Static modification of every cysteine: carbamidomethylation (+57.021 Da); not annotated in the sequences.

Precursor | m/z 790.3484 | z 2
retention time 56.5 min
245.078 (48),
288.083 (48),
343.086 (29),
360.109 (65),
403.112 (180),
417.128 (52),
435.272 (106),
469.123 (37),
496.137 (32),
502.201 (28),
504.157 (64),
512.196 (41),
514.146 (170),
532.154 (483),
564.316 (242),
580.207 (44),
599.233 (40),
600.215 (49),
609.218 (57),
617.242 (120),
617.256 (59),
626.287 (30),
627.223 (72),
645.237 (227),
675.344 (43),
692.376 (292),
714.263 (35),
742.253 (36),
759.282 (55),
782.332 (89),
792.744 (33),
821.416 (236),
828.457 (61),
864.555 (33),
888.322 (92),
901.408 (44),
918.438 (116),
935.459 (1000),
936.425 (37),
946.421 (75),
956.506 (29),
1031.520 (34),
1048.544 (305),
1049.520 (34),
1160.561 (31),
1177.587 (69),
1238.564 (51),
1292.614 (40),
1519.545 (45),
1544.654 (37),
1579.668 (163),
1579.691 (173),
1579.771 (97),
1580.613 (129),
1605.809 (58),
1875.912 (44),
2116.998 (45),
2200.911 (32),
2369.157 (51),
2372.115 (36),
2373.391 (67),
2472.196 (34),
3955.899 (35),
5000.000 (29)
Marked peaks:
- internal-DE, 245.08
- b_3+, 288.08
- b_4+, 403.11
- internal-GDDE, 417.13
- y_3+, 435.27
- a_5+, 504.16
- b_5-H2O+, 514.15
- b_5+, 532.15
- y_4+, 564.32
- a_6+, 617.24
- b_6-H2O+, 627.22
- b_6+, 645.24
- y_5-NH3+, 675.34
- y_5+, 692.38
- b_7-NH3+, 742.25
- b_7+, 759.28
- y_6+, 821.42
- b_8+, 888.32
- y_7-NH3+, 918.44
- y_7+, 935.46
- y_8-NH3+, 1031.52
- y_8+, 1048.54
- y_9-NH3+, 1160.56
- y_9+, 1177.59
- y_10+, 1292.61
- parent+, 1579.69
Likeliest peptide: DGDDEINEQEFLR [0.99]
Chemical formula: C65H98N18O28
Backbone bonds with an ion: 8 of 12
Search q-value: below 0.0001
Neutral mass: 1578.682 Da
Order taken from the database: D1-D3, F11-R13

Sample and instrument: The sample material stems from Adineta vaga. Experimental condition: material: whole animal soluble protein extract. Cleavage enzyme: trypsin. Spectra from timsTOF Pro.